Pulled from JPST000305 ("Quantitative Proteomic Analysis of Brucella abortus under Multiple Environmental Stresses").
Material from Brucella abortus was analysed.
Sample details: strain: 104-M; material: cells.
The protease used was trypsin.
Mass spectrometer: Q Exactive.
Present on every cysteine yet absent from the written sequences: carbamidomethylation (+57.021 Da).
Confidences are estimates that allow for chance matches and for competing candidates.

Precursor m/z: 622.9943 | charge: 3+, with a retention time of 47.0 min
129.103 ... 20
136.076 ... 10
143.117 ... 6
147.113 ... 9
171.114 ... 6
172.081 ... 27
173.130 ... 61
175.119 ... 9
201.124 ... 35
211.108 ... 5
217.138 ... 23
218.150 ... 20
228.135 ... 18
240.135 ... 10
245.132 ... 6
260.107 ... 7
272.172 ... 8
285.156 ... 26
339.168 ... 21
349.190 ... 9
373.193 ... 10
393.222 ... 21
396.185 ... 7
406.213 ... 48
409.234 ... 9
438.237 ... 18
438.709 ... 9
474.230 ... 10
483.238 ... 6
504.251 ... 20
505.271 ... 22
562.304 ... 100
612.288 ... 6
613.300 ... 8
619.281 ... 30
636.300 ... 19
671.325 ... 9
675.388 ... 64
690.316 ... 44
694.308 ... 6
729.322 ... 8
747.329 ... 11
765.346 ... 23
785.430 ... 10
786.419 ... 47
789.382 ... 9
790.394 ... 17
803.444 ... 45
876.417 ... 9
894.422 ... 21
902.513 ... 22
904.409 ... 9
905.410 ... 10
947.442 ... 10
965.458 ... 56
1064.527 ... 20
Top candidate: TVEKN(+0.98)GYTAVQLGVGMAK (fairly high, 90%)
Modifications: deamidation on N5
Chemical formula: C81H135N21O27S
Calculated monoisotopic mass: 1865.9557 Da
Precursor mass error: +2.9 ppm
Protein: Large ribosomal subunit protein uL3 (rplC, Q57CQ8)
Protein positions: 40-57
Organism: Brucella abortus
Residues the ladder does not order: T1-V2, E3-T8, G13-V14
Ion assignments: 129.103 = y1-H2O; 136.076 = imm Y; 143.117 = int(AV-CO); 147.113 = y1; 171.114 = int(AV); 173.130 = a2; 201.124 = b2; 218.150 = y2; 228.135 = int(VQ); 260.107 = int(GMA); 349.190 = y3; 406.213 = y4; 438.709 = b8-H2O^2+; 474.230 = b9-H2O^2+; 483.238 = b9^2+; 562.304 = y6; 675.388 = y7; 786.419 = y8-NH3; 803.444 = y8; 876.417 = b8-H2O; 894.422 = b8; 902.513 = y9; 947.442 = b9-H2O; 965.458 = b9; 1064.527 = b10